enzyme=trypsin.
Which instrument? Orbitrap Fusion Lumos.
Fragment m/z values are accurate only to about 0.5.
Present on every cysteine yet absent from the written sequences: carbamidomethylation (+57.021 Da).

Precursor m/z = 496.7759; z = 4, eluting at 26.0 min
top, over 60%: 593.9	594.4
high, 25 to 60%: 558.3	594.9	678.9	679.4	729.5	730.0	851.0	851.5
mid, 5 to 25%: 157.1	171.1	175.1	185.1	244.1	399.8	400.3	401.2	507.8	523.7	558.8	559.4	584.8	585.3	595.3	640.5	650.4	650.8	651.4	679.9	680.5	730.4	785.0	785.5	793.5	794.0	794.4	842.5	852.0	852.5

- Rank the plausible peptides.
  #1 VAIDQTGIATTDRLKPER [0.99]

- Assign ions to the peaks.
  y1-H2O+ (157.1), b2+ (171.1), y1+ (175.1), y6++ or b8++ (399.8), y3+ (401.2), y8++ (507.8), y9++ (558.3), b12-H2O++ or y10-H2O++ (584.8), y10++ or b12++ (593.9), y11++ (650.4), y12++ (678.9), y13++ (729.5), y14++ (793.5), y15++ (851.0)

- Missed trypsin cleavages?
  1 skipped, after R13.